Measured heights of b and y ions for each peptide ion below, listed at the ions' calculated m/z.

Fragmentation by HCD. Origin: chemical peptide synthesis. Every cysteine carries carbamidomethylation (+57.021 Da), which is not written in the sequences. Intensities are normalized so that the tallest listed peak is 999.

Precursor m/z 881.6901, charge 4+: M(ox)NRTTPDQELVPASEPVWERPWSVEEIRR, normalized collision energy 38
175.119 (int. 999) <y1>
222.656 (int. 26) <y3^2>
310.645 (int. 30) <b5^2>
416.685 (int. 67) <b7^2>
418.187 (int. 52) <b3>
444.304 (int. 86) <y3>
480.714 (int. 362) <b8^2>
519.234 (int. 57) <b4>
545.235 (int. 492) <b9^2>
573.347 (int. 62) <y4>
581.309 (int. 56) <y13^3>
586.315 (int. 30) <y9^2>
601.777 (int. 45) <b10^2>
613.660 (int. 58) <y14^3>
620.282 (int. 643) <b5>
664.365 (int. 57) <y10^2>
728.886 (int. 32) <y11^2>
741.715 (int. 102) <y18^3>
821.926 (int. 48) <y12^2>
832.362 (int. 339) <b7>
919.987 (int. 303) <y14^2>
941.457 (int. 21) <b24^3>
960.420 (int. 179) <b8>
1028.024 (int. 114) <y16^2>
1063.542 (int. 92) <y17^2>
1089.463 (int. 481) <b9>
1112.069 (int. 535) <y18^2>
1161.603 (int. 50) <y19^2>
1171.622 (int. 34) <y9>
1202.547 (int. 143) <b10>
1301.615 (int. 71) <b11>

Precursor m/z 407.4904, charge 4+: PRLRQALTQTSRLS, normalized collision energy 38
106.050 (int. 306) <y1>
217.806 (int. 36) <b5^3>
219.134 (int. 26) <y2>
241.486 (int. 32) <b6^3>
254.161 (int. 63) <b2>
262.177 (int. 185) <b4^2>
312.863 (int. 20) <b8^3>
326.206 (int. 617) <b5^2>
361.725 (int. 999) <b6^2>
375.235 (int. 201) <y3>
418.267 (int. 422) <b7^2>
462.267 (int. 660) <y4>
468.791 (int. 194) <b8^2>
523.346 (int. 51) <b4>
532.820 (int. 107) <b9^2>
563.315 (int. 457) <y5>
722.442 (int. 56) <b6>

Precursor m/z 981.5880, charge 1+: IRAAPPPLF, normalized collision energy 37
270.192 (int. 177) <b2>
341.230 (int. 111) <b3>
376.223 (int. 170) <y3>
412.267 (int. 268) <b4>
473.276 (int. 999) <y4>
570.329 (int. 679) <y5>

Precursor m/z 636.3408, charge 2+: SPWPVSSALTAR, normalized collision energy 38
175.119 (int. 80) <y1>
185.092 (int. 197) <b2>
246.156 (int. 21) <y2>
347.204 (int. 23) <y3>
371.171 (int. 86) <b3>
451.259 (int. 26) <y9^2>
460.288 (int. 28) <y4>
468.224 (int. 15) <b4>
531.325 (int. 36) <y5>
618.357 (int. 89) <y6>
705.389 (int. 275) <y7>
804.457 (int. 149) <y8>
901.510 (int. 999) <y9>
1087.589 (int. 122) <y10>